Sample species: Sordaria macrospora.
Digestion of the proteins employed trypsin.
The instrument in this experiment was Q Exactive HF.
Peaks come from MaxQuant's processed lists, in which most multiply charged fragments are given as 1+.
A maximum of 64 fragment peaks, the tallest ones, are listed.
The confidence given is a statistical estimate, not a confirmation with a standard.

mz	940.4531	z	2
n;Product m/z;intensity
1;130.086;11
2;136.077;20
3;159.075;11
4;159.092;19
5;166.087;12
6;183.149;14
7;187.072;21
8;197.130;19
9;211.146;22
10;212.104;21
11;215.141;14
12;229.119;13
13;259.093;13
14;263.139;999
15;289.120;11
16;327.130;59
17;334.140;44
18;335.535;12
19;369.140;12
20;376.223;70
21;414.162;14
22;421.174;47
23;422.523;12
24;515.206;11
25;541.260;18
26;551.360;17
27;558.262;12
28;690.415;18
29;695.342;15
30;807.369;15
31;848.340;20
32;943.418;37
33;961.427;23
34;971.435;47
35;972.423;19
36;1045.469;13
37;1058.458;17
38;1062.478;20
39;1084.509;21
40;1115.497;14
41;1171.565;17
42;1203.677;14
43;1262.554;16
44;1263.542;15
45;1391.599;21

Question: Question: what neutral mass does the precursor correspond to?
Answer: It comes to 1878.892 Da, via (m/z − 1.00728) × 2.

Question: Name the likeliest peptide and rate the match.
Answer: DAFSPNDTLTAEEILPF - almost certain, 99%

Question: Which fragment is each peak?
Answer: 159.08 [a2] | 166.09 [y1] | 183.15 [internal LP-CO] | 187.07 [b2] | 197.13 [internal TL-H2O] | 211.15 [internal LP] | 212.10 [internal PN] | 215.14 [internal TL] | 259.09 [internal EE] | 263.14 [y2] | 327.13 [internal PND] | 334.14 [b3] | 376.22 [y3] | 414.16 [internal SPND] | 421.17 [b4] | 541.26 [internal PNDTL] | 848.34 [b8] | 943.42 [b9-H2O] | 961.43 [b9] | 1062.48 [b10] | 1115.50 [b11-H2O] | 1262.55 [b12] | 1391.60 [b13]

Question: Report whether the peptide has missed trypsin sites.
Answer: No, none.

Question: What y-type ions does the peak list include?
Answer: y1, y2 and y3.

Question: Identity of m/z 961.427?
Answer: Peak at m/z 961.427, assigned b9: the first 9 residues (DAFSPNDTL), charge 1+.

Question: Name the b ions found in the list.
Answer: b2, b3, b4, b8, b9, b10, b12 and b13.